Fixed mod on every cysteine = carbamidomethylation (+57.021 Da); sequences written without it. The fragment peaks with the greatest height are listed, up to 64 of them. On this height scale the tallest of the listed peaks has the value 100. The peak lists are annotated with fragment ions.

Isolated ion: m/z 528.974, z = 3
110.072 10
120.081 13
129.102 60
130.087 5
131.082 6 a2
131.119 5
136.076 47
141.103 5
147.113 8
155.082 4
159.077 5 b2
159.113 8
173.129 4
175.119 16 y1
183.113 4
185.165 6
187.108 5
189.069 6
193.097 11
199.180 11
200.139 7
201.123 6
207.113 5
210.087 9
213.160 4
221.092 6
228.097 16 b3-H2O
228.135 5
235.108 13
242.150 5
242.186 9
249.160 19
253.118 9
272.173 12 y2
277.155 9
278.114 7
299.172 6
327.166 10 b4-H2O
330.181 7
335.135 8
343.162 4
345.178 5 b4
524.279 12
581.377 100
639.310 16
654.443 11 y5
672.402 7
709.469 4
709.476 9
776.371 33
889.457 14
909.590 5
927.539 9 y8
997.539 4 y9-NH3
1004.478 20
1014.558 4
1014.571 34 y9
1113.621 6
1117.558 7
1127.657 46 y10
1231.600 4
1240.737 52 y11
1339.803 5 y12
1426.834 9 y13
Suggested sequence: ASSVIISGTDIIRPR (prob. 99%)
PTMs: none
Chemical formula: C68H121N21O22
Calculated monoisotopic mass: 1583.8995 Da
Explained intensity: 29%
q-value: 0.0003
Source protein: Fumarylacetoacetase (LOC100826040, I1HYC8)
Location: 172-186
Taxon: Brachypodium distachyon
Measured neutral mass: 1583.900 Da

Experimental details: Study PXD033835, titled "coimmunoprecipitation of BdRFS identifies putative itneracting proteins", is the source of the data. Species of origin: Brachypodium distachyon. The sample: material: leaf; health: healthy; extract: co-immunoprecipitation eluate, in-gel trypsin digest. The proteins were cleaved with trypsin. Which instrument? Q Exactive HF. The peak lists were processed by MaxQuant, which moves fragments of known charge to their 1+ m/z.